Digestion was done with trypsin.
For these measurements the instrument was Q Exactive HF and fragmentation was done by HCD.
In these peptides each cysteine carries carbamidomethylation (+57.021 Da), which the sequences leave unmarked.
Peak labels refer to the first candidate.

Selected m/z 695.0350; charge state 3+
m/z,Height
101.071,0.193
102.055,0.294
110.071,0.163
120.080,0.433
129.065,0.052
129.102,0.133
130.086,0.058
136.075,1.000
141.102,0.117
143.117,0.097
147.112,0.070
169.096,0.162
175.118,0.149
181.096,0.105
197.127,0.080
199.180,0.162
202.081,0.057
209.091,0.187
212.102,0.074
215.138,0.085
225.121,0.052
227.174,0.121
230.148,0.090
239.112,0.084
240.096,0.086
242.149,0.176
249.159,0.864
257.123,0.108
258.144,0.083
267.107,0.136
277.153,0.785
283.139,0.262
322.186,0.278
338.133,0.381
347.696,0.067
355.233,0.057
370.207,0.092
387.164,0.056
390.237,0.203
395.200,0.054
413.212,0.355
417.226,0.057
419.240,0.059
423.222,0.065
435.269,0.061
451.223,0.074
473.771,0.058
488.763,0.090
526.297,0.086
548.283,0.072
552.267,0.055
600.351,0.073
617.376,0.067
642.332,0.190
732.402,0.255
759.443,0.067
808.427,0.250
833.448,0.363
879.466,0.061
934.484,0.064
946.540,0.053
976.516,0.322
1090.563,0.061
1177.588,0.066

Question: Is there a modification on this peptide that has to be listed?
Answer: Negative.

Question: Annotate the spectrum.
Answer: y1 +K (147.112); y3 +HE (413.212); y4 +I (526.297); y6 2+ +PA (347.696); y7 +N (808.427); y8 +A (879.466); y9 +P (976.516); y9 2+ (488.763); y10 +N (1090.563); y11 +S (1177.588); b2 +YL (277.153); b3 +I (390.237); b6 +LQQ (759.443); y1-H2O (129.102); y1-NH3 (130.086); y2-H2O (258.144); y3-H2O (395.200); a2 (249.159); internal PA-CO (141.102); internal PA (169.096); internal LI-CO (199.180); internal SN (202.081); internal NP (212.102); internal LI (227.174); internal HE-CO (239.112); internal LQ (242.149); internal QQ (257.123); internal HE (267.107); internal NPA (283.139); internal AIH (322.186); internal ILQ (355.233); internal LQQ (370.207); internal PAIH (419.240); internal PAIHE (548.283); immonium Q (101.071); immonium E (102.055); immonium H (110.071); immonium F (120.080); immonium Y (136.075)

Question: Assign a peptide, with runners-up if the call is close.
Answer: YLILQQFSNPANPAIHEK, very strong, 99%

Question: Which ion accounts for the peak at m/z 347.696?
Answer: The annotation at m/z 347.696 is y6 2+, which stands for the last 6 residues (PAIHEK), charge 2+.

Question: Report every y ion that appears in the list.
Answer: y1, y3, y4, y6, y7, y8, y9, y10 and y11.